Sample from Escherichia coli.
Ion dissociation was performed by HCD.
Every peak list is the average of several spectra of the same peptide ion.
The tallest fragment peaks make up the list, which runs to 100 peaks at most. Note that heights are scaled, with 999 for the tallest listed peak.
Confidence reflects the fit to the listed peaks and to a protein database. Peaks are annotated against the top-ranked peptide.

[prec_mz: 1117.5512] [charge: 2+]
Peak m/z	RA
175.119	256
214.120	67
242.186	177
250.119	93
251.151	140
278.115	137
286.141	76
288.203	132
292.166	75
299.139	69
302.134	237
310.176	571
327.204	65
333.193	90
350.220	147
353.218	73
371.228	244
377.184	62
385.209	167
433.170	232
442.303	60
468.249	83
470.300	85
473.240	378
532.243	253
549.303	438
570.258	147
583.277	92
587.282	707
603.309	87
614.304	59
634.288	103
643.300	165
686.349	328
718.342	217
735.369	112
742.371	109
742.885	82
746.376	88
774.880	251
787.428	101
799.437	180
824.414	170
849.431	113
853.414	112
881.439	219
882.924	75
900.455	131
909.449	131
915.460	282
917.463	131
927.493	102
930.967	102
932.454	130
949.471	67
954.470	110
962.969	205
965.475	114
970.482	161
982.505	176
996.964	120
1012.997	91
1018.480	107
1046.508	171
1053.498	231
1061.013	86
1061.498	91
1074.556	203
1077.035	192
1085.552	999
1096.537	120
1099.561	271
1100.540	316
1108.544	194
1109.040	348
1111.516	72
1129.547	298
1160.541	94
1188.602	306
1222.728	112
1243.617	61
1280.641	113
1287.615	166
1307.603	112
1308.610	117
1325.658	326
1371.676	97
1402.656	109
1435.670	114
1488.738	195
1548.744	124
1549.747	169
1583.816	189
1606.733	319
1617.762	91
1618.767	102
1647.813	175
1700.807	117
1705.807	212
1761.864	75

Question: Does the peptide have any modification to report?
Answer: Yes, it bears oxidation on M5.

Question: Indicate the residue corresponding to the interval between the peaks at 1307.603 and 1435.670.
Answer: The difference is 128.067, which corresponds to glutamine (Q), residue mass 128.059.

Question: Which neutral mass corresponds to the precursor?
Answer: The value is 2233.088 Da, the product of (m/z − 1.00728) and 2.

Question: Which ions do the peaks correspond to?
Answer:
* 310.18 = y2+ +YK
* 473.24 = y3+ +Y
* 587.28 = y4+ +N
* 686.35 = y5+ +V
* 799.44 = y6+ +L
* 927.49 = y7+ +Q
* 1074.56 = y8+ +F
* 1188.60 = y9+ +N
* 1325.66 = y10+ +H
* 1488.74 = y11+ +Y
* 1617.76 = y12+ +E
* 882.92 = y13++ +M(ox)
* 932.45 = y14++ +V
* 996.96 = y15++ +E
* 1061.01 = y16++ +K
* 242.19 = b2+ +LK
* 371.23 = b3+ +E
* 470.30 = b4+ +V
* 746.38 = b6+ +M(ox)E
* 909.45 = b7+ +Y
* 1046.51 = b8+ +H
* 1160.54 = b9+ +N
* 1307.60 = b10+ +F
* 1435.67 = b11+ +Q
* 718.34 = b11++
* 1548.74 = b12+ +L
* 774.88 = b12++
* 1647.81 = b13+ +V
* 824.41 = b13++
* 1761.86 = b14+ +N
* 881.44 = b14++
* 962.97 = b15++ +Y
* 292.17 = y2-H2O+
* 570.26 = y4-NH3+
* 1700.81 = y13-CH4SO+
* 900.46 = y14-CH4SO++
* 353.22 = b3-H2O+
* 982.51 = b8-CH4SO+
* 1096.54 = b9-CH4SO+
* 1243.62 = b10-CH4SO+
* 1371.68 = b11-CH4SO+
* 1583.82 = b13-CH4SO+
* 954.47 = b15-NH3++
* 442.30 = a4+
* 1085.55 = precursor-CH4SO++
* 1108.54 = precursor-H2O++
* 1109.04 = precursor-NH3++
* 214.12 = VN internal
* 250.12 = NY-CO internal
* 278.12 = NY internal
* 327.20 = LVN internal
* 377.18 = VNY internal
* 1061.50 = y16++ 13C
* 1308.61 = b10+ 13C
* 1549.75 = b12+ 13C
* 1618.77 = y12+ 13C

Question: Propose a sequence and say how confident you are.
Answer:
1. LKEVM(ox)EYHNFQLVNYYK 99%

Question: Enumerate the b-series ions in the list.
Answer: b2, b3, b4, b6, b7, b8, b9, b10, b11, b12, b13, b14 and b15.

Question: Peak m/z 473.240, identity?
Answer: The peak at m/z 473.240 is assigned to y3+, which represents the last 3 residues (YYK), charge 1+.

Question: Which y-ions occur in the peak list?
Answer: y2, y3, y4, y5, y6, y7, y8, y9, y10, y11, y12, y13, y14, y15 and y16.